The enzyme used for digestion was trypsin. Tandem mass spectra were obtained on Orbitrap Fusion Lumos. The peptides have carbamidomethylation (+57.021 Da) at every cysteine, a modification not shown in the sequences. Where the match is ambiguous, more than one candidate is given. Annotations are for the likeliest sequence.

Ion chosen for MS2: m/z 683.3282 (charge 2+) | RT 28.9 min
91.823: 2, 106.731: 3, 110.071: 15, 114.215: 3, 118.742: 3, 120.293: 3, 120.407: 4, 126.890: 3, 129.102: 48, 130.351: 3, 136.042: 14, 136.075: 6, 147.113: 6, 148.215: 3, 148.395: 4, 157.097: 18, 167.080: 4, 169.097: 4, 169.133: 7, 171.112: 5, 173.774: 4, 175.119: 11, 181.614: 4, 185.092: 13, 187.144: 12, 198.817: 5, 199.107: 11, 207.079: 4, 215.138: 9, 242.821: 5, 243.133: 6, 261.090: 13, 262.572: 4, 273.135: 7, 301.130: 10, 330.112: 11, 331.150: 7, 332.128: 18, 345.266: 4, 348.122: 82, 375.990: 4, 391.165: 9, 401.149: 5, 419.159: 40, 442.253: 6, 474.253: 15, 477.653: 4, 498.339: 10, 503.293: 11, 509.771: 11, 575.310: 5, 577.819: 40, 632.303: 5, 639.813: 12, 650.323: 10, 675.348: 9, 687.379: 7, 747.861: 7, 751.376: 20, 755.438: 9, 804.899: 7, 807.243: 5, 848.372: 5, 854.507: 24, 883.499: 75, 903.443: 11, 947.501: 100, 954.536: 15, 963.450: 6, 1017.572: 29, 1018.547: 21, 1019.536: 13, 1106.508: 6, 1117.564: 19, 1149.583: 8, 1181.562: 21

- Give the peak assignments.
  a2 at 157.097, b2-H2O at 167.080, internal AP at 169.097, internal GL at 171.112, y1 at 175.119, b2 at 185.092, internal PM(+31.99) at 261.090, b3-H2O at 330.112, internal PM(+31.99)A at 332.128, b3 at 348.122, a4 at 391.165, b4-H2O at 401.149, b4 at 419.159, y9-CH4SO^2 at 442.253, y9^2 at 474.253, y5 at 503.293, y10^2 at 509.771, y12^2 at 639.813, y6 at 650.323, y7-CH4SO at 687.379, y7 at 751.376, y9-CH4SO at 883.499, y9 at 947.501, y10-CH4SO at 954.536, y11-CH4SO at 1117.564, y11 at 1181.562

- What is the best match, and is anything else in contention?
  1) SPM(+31.99)APVTM(+15.99)GLASR | very likely, 90%

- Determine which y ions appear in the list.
  y1, y5, y6, y7, y9, y10, y11 and y12.

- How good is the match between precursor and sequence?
  -0.7 ppm, based on a calculated m/z of 683.3287.